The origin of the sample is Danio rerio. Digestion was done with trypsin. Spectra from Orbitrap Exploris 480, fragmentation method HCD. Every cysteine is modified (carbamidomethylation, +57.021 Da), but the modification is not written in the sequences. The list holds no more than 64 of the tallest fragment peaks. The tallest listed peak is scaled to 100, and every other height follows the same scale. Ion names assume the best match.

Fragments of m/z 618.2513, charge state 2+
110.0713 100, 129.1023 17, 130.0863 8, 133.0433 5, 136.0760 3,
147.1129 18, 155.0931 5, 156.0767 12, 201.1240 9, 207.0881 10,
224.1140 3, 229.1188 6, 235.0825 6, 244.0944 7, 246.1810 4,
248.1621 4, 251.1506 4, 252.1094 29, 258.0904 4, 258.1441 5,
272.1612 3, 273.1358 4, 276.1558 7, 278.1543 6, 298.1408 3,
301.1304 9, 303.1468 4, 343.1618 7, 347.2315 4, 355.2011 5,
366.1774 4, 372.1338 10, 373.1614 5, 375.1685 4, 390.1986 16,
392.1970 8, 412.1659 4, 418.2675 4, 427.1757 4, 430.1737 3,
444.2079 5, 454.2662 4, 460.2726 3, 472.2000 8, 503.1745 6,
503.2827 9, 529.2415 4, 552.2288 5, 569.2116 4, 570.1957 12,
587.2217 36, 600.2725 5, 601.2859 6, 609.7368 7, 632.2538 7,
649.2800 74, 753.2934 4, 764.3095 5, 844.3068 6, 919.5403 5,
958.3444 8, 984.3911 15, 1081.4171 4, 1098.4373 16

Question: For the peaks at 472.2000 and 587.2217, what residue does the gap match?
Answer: The separation is 115.0217, consistent with aspartate (D) at residue mass 115.0269.

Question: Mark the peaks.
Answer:
110.0713	imm. H
129.1023	y1-H2O
130.0863	y1-NH3
133.0433	imm. C(cam)
136.0760	imm. Y
147.1129	y1
224.1140	a2
235.0825	b2-NH3
252.1094	b2
258.0904	int. PC
278.1543	y2
372.1338	int. PCN
375.1685	y3-NH3
392.1970	y3
472.2000	b4
503.1745	int. PCNM
552.2288	y4
569.2116	b5-H2O
570.1957	b5-NH3
587.2217	b5
609.7368	precursor-NH3++
632.2538	y5-NH3
649.2800	y5
764.3095	y6
844.3068	b7
958.3444	b8
984.3911	y8
1081.4171	y9-NH3
1098.4373	y9

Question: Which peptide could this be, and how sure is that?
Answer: HNGYDPCNMK
Assignment confidence: 99%

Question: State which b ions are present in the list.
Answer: b2, b4, b5, b7 and b8.

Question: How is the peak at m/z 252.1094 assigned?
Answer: The ion b2 accounts for m/z 252.1094: the first 2 residues (HN), charge 1+.

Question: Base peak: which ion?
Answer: For m/z 110.0713, the assignment is imm. H: the immonium ion of histidine.

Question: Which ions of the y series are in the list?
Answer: y1, y2, y3, y4, y5, y6, y8 and y9.